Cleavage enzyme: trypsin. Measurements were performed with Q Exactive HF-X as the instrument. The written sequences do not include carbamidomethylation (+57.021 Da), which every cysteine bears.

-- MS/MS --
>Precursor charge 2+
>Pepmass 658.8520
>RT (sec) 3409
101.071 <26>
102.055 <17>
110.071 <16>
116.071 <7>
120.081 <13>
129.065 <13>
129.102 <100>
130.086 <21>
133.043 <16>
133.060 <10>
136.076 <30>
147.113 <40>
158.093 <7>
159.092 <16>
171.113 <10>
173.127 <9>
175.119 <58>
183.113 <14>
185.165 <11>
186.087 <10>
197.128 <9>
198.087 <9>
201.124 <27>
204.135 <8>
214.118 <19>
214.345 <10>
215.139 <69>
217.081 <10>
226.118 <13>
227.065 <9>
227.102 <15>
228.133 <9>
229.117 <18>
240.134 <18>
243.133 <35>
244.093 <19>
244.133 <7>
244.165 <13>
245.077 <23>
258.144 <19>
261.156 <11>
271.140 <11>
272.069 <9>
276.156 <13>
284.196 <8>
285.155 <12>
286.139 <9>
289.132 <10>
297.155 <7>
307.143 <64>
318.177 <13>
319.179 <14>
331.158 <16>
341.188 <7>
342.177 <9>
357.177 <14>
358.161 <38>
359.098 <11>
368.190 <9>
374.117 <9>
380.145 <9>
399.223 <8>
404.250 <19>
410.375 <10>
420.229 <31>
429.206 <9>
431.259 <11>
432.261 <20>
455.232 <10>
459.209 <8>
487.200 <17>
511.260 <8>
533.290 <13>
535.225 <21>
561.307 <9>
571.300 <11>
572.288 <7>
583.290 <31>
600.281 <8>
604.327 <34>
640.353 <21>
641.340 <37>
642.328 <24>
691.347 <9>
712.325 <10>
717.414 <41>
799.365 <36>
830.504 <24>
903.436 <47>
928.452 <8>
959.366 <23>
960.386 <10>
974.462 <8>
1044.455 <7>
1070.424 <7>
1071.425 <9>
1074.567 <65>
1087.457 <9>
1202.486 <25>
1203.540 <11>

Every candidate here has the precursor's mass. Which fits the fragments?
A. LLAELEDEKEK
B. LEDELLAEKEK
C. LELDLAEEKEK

B - LEDELLAEKEK. Matched b and y ions stand at 4 for A, 12 for B and 6 for C.

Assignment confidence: very high, 99%
Fragment matches: 102.06: E immonium; 129.10: y1-H2O; 130.09: y1-NH3; 147.11: y1; 215.14: a2; 243.13: b2; 258.14: y2-H2O; 276.16: y2; 358.16: b3; 374.12: int EDE; 404.25: y3; 459.21: a4; 487.20: b4; 533.29: y4; 572.29: a5; 600.28: b5; 604.33: y5; 717.41: y6; 830.50: y7; 1074.57: y9